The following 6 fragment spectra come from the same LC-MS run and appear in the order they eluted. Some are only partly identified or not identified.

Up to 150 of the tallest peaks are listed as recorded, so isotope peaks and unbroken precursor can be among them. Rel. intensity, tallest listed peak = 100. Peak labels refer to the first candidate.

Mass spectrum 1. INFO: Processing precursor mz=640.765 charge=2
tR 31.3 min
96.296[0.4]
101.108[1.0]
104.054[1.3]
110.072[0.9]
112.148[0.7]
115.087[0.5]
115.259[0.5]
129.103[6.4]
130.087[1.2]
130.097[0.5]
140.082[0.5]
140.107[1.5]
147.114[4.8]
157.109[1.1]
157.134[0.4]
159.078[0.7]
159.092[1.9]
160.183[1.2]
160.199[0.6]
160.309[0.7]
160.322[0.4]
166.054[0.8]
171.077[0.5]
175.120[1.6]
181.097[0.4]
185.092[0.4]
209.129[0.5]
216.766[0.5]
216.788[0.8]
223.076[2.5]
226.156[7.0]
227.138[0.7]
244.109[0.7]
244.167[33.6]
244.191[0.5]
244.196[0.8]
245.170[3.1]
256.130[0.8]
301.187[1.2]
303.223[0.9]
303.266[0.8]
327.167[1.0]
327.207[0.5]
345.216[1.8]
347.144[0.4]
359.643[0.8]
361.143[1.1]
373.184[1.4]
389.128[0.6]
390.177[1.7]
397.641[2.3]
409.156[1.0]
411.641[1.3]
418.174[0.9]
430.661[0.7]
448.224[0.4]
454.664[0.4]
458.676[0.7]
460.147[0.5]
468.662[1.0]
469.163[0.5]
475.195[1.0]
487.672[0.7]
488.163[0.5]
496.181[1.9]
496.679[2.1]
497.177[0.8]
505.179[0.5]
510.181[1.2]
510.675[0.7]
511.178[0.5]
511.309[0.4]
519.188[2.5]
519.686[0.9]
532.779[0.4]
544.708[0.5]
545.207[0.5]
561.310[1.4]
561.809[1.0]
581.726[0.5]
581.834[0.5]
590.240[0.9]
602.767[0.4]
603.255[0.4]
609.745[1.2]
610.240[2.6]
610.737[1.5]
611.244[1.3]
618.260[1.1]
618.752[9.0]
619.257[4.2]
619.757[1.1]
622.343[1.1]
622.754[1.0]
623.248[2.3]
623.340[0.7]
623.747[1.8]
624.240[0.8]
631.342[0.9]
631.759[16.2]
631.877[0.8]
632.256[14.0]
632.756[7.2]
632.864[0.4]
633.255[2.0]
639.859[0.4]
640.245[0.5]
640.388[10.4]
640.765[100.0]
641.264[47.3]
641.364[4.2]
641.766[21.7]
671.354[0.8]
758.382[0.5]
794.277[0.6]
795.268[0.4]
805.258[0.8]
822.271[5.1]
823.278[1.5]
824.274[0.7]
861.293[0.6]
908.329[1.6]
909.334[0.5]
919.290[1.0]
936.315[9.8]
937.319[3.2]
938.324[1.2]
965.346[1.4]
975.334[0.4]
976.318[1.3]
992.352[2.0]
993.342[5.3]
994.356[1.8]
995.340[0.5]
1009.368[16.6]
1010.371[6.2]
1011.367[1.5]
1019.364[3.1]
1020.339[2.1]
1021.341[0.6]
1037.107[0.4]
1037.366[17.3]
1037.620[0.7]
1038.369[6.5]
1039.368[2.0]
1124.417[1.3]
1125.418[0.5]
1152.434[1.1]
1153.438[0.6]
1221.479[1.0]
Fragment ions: no assignments
Putative IDs: unassigned

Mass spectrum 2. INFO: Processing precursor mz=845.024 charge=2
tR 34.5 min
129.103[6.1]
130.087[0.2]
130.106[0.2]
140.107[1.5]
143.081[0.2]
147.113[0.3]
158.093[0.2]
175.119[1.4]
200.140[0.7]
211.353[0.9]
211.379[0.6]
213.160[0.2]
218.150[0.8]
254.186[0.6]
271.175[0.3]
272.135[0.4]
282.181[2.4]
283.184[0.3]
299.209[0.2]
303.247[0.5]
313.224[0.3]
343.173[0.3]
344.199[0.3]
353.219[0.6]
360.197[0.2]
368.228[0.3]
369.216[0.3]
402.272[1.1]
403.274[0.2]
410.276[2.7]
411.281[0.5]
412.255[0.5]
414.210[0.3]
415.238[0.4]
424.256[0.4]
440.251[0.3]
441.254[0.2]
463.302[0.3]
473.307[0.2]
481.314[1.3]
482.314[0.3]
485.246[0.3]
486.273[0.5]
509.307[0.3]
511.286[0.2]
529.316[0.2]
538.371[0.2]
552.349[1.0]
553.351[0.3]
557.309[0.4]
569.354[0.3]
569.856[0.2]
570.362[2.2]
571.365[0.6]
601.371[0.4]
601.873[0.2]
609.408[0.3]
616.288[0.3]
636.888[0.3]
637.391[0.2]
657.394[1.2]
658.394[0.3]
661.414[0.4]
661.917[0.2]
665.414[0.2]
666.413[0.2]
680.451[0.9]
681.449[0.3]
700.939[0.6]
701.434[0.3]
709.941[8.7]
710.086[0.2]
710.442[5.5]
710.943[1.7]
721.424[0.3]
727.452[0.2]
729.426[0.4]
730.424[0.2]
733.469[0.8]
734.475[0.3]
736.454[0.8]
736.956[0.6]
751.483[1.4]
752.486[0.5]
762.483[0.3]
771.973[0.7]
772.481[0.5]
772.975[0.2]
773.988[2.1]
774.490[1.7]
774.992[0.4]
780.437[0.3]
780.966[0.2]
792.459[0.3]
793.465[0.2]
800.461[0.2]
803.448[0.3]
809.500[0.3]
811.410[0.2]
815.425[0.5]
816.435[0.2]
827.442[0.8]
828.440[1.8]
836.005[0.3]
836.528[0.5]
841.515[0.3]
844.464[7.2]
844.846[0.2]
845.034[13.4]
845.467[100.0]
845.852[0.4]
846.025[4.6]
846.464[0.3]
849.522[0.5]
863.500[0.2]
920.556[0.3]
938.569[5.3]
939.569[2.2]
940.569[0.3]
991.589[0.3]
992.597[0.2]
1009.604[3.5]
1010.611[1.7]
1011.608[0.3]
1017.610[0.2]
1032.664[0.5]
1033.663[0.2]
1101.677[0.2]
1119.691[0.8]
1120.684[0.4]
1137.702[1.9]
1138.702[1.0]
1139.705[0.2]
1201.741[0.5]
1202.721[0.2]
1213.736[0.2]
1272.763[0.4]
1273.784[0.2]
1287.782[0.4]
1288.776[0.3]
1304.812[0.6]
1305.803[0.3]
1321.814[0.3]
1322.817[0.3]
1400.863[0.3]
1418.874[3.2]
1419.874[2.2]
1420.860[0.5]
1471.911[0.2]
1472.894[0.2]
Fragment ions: no assignments
Putative IDs: no reliable match

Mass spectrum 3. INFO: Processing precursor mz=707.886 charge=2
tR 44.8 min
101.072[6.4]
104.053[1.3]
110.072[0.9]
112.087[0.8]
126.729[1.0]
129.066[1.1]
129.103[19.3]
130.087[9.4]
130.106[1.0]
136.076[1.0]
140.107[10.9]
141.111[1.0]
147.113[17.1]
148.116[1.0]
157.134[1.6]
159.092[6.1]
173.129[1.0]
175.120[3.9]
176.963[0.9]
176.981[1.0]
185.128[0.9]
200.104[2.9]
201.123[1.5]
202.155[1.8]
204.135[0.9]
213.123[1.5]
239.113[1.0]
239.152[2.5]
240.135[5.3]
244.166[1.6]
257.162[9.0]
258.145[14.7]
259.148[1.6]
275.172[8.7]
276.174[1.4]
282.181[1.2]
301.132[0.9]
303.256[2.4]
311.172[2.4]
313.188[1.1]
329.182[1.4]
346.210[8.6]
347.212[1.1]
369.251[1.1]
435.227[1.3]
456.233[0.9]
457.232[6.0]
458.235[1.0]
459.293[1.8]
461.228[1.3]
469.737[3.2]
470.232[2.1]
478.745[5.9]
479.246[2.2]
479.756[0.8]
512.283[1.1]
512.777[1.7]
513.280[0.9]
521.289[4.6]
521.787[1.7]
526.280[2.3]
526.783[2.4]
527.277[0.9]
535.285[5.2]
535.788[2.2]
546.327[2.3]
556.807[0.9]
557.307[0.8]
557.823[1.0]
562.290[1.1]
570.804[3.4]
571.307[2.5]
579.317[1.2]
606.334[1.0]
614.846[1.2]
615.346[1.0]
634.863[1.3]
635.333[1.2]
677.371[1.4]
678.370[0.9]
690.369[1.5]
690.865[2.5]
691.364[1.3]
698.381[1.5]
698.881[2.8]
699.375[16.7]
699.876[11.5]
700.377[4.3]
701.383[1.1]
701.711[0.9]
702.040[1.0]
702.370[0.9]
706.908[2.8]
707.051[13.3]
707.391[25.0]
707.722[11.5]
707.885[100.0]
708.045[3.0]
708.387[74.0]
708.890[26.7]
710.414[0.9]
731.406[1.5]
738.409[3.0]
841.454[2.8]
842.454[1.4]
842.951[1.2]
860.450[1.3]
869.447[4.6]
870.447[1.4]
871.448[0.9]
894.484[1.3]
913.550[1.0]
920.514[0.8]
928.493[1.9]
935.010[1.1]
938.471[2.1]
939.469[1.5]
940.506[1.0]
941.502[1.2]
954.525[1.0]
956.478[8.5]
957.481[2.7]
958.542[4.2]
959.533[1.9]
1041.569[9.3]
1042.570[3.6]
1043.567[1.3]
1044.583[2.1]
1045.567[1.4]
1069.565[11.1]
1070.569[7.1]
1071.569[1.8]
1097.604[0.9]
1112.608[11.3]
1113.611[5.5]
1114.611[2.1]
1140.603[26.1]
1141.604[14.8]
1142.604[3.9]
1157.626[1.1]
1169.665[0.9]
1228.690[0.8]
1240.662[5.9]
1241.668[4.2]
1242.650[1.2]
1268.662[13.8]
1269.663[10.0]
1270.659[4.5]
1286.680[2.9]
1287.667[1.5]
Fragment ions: no assignments
Putative IDs: unknown

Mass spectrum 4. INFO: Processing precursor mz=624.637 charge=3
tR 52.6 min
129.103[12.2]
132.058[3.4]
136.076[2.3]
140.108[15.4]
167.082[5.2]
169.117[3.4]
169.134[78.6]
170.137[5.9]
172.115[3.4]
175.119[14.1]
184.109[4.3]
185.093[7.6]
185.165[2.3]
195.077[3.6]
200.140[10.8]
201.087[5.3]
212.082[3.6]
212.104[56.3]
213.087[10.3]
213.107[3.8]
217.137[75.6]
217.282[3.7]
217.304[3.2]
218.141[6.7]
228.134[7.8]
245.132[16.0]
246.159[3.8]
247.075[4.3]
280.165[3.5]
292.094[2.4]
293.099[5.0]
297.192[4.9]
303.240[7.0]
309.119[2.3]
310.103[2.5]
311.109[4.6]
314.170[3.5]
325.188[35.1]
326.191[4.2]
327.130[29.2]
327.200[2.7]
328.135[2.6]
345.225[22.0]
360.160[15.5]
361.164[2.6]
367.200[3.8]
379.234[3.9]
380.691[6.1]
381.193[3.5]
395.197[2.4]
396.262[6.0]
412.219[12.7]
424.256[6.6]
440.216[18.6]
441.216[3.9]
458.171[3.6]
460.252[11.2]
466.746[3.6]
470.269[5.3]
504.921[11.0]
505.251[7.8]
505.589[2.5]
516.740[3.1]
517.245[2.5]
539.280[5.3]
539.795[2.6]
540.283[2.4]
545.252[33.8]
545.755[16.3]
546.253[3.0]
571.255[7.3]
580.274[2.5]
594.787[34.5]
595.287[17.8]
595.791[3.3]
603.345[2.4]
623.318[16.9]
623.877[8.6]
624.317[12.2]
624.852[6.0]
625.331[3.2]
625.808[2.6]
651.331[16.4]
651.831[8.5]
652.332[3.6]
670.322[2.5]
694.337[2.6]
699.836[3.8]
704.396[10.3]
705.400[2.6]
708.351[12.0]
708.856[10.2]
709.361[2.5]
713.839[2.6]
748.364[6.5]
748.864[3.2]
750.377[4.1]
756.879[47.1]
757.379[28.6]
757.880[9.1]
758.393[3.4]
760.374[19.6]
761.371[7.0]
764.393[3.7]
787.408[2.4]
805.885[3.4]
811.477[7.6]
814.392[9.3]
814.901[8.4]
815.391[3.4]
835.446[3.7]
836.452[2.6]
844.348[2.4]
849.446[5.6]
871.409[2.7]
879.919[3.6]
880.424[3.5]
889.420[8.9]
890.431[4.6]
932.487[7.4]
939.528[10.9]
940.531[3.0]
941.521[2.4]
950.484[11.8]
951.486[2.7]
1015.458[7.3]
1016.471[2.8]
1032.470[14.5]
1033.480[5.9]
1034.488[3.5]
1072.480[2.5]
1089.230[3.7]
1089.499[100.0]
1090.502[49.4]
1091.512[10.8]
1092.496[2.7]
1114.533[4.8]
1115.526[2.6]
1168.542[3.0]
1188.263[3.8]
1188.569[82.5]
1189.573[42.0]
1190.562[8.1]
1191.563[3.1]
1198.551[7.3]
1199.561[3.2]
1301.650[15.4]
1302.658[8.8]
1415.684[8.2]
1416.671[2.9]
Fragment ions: no assignments
Putative IDs: unassigned

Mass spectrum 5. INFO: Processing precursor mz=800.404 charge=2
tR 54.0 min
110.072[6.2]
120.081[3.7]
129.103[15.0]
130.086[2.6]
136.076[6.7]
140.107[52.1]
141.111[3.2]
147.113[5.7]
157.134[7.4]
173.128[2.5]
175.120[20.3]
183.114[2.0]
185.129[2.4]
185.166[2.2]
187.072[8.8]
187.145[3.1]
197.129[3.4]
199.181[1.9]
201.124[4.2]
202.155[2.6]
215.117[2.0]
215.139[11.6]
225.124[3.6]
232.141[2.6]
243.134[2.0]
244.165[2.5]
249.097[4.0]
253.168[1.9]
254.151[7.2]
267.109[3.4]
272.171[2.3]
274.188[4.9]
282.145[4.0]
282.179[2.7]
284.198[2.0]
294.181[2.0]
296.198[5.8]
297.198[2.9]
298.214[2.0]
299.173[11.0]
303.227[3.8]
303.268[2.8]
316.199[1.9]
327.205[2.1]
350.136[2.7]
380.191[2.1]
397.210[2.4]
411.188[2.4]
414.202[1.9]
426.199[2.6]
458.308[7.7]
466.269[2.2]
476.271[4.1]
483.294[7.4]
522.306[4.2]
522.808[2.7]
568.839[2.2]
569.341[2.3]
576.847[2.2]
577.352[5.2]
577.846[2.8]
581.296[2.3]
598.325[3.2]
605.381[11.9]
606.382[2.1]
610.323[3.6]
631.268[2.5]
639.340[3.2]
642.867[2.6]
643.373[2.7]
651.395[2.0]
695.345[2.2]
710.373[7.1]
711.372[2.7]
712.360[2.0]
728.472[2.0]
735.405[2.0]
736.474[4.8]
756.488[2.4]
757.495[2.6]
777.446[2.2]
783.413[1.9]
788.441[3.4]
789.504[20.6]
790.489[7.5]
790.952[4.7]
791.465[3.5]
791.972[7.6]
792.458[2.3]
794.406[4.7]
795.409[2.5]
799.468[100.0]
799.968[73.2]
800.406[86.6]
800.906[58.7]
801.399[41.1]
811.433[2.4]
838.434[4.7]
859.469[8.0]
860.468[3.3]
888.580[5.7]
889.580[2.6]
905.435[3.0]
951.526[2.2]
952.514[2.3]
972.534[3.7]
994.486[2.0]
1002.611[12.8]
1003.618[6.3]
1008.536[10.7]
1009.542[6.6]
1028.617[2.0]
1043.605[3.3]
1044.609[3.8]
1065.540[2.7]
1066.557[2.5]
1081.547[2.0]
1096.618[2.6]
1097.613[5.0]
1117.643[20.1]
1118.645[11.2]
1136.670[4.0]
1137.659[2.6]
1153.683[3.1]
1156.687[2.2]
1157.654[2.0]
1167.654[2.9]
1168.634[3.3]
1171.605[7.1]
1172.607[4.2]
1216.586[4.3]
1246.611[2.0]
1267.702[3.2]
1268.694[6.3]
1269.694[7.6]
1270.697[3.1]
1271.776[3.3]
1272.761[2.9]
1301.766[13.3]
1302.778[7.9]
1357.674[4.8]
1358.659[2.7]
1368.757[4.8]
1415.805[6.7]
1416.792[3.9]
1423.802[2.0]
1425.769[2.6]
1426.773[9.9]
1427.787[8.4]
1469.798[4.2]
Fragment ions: 147.113 = y1 | 476.271 = y4 | 639.340 = y5 | 710.373 = y6 | 838.434 = y7 | 951.526 = y8 | 1008.536 = y9 | 1171.605 = y10 | 1357.674 = y12 | 243.134 = b2 | 129.103 = y1-H2O | 130.086 = y1-NH3 | 225.124 = b2-H2O | 282.145 = b3-H2O | 411.188 = b4-H2O | 631.268 = b6-H2O | 215.139 = a2 | 800.406 = precursor(2+) | 136.076 = imm. Y | 711.372 = y6 13C | 800.906 = precursor(2+) 13C | 1009.542 = y9 13C | 1172.607 = y10 13C
Putative IDs:
1. ELGEYGLQAYTEVK (confidence 90%)
Monoisotopic mass: 1598.7828 Da
Share of listed intensity explained: 25%
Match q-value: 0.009

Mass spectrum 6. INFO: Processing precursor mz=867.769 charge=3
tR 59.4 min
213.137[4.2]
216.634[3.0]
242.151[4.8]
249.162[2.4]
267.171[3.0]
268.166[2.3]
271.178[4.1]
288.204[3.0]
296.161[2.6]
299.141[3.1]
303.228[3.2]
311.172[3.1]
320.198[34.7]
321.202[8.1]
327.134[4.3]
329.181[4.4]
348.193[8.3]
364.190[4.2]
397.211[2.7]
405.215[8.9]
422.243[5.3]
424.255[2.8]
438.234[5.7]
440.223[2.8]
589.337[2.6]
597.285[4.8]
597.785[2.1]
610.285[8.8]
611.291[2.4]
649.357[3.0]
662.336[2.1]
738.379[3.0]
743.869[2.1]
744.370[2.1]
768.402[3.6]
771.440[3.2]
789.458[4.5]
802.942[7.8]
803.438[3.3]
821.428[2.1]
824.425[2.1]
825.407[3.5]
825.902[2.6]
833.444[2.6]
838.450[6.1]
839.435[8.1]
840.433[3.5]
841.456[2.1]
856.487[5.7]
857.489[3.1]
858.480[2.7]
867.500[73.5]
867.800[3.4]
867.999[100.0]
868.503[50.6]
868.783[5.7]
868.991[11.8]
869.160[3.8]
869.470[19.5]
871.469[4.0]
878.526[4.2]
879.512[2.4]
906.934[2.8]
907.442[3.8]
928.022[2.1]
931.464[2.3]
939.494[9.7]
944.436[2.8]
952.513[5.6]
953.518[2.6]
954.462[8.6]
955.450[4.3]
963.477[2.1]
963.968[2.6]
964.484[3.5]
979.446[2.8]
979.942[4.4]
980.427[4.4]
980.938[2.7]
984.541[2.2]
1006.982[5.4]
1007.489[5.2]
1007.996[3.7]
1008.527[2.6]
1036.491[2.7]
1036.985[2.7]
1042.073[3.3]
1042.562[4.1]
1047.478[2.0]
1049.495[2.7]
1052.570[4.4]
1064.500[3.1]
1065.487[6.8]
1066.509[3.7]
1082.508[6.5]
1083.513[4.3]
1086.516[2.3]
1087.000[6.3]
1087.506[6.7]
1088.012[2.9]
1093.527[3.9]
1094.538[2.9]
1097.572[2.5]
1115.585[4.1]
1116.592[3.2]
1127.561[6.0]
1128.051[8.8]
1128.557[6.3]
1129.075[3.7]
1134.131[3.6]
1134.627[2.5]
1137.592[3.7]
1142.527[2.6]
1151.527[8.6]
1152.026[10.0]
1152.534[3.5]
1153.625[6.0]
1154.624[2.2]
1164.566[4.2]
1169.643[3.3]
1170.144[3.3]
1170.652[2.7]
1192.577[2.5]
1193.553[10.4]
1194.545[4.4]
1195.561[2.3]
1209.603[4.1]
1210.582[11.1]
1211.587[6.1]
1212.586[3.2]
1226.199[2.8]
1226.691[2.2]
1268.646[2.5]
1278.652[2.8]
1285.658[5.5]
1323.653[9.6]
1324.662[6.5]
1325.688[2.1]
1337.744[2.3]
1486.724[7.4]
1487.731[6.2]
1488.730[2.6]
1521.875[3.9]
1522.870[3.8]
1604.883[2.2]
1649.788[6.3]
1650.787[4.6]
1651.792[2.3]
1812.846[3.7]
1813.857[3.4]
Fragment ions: no assignments
Putative IDs: unknown

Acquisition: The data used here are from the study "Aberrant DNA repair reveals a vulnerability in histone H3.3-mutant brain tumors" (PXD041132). The sample originates from Homo sapiens. Experimental condition: strain: U2OS; material: cells (histone gel bands from total extract). Enzyme: trypsin. Precursors were fragmented using HCD; instrument: Q Exactive HF.